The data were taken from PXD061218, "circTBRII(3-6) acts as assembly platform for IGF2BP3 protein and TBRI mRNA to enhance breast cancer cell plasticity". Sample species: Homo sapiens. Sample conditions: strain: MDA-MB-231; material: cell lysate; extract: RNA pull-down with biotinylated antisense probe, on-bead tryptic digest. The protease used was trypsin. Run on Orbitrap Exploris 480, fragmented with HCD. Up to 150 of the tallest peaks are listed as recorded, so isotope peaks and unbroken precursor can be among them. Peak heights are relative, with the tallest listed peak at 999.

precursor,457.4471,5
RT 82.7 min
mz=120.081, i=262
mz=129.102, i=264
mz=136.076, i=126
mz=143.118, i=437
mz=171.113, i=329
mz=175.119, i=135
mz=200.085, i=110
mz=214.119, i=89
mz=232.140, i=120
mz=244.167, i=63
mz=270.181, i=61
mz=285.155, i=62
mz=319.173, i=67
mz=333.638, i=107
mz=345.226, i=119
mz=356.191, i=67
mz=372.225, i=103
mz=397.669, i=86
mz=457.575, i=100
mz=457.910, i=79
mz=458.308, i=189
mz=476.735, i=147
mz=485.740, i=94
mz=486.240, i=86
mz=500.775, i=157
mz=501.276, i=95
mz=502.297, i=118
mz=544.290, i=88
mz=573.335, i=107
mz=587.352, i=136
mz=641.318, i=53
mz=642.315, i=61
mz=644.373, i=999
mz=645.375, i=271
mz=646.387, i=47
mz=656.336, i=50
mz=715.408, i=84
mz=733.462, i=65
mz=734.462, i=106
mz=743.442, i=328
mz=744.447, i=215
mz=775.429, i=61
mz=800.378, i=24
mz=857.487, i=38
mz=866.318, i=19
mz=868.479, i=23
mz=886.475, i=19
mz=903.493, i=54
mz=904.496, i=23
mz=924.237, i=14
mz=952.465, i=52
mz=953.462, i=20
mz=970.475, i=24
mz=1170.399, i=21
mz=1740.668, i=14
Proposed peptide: RFHEALESILSPQETLKER
Match confidence: 99%
Calculated monoisotopic mass: 2282.2019 Da
Bonds covered: 8 of 18
Species: Homo sapiens
Measured neutral mass: 2282.199 Da
Peak identities:
F immonium 120.081
y1 175.119
b8-H2O²⁺ 476.735
b8²⁺ 485.740
b8²⁺ M+1 486.240
y8²⁺ 500.775
y8²⁺ M+1 501.276
y9²⁺ 544.290
b5 641.318
y5 646.387
y6 775.429
y7-NH3 886.475
y7 903.493
y7 M+1 904.496
b8-H2O 952.465
b8-H2O M+1 953.462
b8 970.475